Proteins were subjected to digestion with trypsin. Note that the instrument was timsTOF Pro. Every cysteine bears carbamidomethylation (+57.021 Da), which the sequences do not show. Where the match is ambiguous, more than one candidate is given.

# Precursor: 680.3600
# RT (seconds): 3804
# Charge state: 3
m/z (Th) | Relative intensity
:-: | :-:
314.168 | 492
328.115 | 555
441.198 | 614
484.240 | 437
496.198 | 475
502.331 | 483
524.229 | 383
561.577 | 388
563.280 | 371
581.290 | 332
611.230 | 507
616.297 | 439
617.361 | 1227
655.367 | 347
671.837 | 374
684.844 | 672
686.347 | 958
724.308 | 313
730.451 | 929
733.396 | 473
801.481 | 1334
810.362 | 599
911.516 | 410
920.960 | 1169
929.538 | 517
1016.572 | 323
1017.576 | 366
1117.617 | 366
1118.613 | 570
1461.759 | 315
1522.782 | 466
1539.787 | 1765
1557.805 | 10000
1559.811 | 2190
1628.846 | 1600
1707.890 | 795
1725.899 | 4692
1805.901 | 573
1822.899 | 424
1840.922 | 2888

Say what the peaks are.
502.331 (y4); 617.361 (y5 +D); 730.451 (y6 +L); 801.481 (y7 +A); 929.538 (y8 +Q); 1016.572 (y9 +S); 1117.617 (y10 +T); 1557.805 (y14); 1628.846 (y15 +A); 1725.899 (y16 +P); 1840.922 (y17 +D); 920.960 (y17(2+)); 314.168 (b3 +VVD); 911.516 (y8-18); 1539.787 (y14-18); 1707.890 (y16-18); 1822.899 (y17-18); 328.115 (PDD internal); 441.198 (PDDL internal); 1017.576 (y9 iso1)

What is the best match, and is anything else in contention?
VVDPAPDDLTSQALDKLNK, 99%

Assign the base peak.
That peak, m/z 1557.805, is y14: the last 14 residues (PDDLTSQALDKLNK), charge 1+.

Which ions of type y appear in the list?
y4, y5, y6, y7, y8, y9, y10, y14, y15, y16 and y17.

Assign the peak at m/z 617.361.
m/z: 617.361 | Ion: y5 | Description: the last 5 residues (DKLNK), charge 1+